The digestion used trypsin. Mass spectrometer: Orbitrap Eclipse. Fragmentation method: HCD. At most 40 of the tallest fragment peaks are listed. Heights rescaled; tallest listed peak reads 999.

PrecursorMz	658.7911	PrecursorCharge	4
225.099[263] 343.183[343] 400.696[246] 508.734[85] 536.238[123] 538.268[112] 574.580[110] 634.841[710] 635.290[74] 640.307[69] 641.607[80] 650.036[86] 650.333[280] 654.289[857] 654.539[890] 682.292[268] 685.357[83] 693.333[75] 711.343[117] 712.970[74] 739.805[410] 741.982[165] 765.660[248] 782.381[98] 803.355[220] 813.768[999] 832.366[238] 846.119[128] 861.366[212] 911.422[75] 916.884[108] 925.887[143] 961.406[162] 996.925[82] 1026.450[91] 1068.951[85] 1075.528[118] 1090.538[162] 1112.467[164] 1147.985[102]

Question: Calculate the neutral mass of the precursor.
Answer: Evaluating 4 × (m/z − 1.00728) gives 2631.135 Da.

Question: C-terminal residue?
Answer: Arginine, written R.

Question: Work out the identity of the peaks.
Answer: 685.357 -> y5, 343.183 -> y5++, 400.696 -> y6++ +D, 508.734 -> y8++ +TD, 682.292 -> y11++ +SME, 739.805 -> y12++ +D, 536.238 -> y13+++ +K, 861.366 -> y14++ +D, 574.580 -> y14+++, 925.887 -> y15++ +E, 961.406 -> y16++ +A, 996.925 -> y17++ +A, 1068.951 -> y19++ +GS, 712.970 -> y19+++, 1112.467 -> y20++ +S, 741.982 -> y20+++, 1147.985 -> y21++ +A, 765.660 -> y21+++, 803.355 -> y22+++ +L, 832.366 -> y23+++ +S, 225.099 -> b2 +HS, 640.307 -> b7, 711.343 -> b8 +A, 782.381 -> b9 +A, 911.422 -> b10 +E, 1026.450 -> b11 +D, 635.290 -> b13++ +KD, 916.884 -> b18++, 693.333 -> b8-H2O, 654.289 -> p-H2O++++, 654.539 -> p-NH3++++

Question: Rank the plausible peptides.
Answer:
1. HSLASGSAAEDKDSMETDDC[Carbamidomethyl]PRPR, 99%

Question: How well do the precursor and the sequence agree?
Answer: The calculated m/z equals 658.7895; accordingly, the error equals +2.4 ppm.